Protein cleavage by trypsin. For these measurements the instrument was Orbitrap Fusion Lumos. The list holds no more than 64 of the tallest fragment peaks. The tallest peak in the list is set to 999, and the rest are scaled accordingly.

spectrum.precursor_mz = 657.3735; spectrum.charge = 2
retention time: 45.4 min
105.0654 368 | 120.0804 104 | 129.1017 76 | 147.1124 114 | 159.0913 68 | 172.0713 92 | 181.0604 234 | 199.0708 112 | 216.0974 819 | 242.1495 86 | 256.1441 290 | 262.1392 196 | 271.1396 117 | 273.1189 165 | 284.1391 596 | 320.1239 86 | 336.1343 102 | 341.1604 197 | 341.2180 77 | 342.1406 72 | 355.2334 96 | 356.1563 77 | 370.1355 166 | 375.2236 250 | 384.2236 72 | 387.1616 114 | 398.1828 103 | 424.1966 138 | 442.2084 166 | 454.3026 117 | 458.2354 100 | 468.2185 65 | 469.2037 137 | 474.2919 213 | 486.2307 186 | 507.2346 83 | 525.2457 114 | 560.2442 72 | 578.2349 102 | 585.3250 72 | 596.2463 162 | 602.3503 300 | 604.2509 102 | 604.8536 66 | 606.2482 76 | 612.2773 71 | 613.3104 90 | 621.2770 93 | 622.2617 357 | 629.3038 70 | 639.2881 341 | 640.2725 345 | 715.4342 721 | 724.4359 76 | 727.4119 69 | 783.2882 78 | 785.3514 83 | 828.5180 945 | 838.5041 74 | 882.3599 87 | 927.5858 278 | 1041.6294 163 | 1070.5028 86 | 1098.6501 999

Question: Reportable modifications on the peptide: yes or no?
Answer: Modifications to report: none.

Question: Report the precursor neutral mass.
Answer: The expression (m/z − 1.00728) × 2 evaluates to 1312.732 Da.

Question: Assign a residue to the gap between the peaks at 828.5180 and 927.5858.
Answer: A residue mass of 99.0684, that of valine (V), matches the observed gap of 99.0678.

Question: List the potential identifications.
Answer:
#1 SQGNVILQVLDK [0.99]

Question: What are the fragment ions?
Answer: 1098.6501 y10; 828.5180 y7; 216.0974 b2; 715.4342 y6; 602.3503 y5; 927.5858 y8; 375.2236 y3; 474.2919 y4; 262.1392 y2; 486.2307 b5; 370.1355 b4-NH3; 273.1189 b3; 1041.6294 y9; 469.2037 b5-NH3; 271.1396 GNV internal; 454.3026 VILQ internal; 387.1616 b4; 147.1124 y1; 199.0708 b2-NH3; 458.2354 a5; 355.2334 ILQ internal; 172.0713 GN internal; 242.1495 LQ internal; 341.2180 LQV internal; 129.1017 y1-H2O; 384.2236 GNVI internal; 585.3250 y5-NH3; 604.8536 y11-H2O²⁺; 468.2185 b5-H2O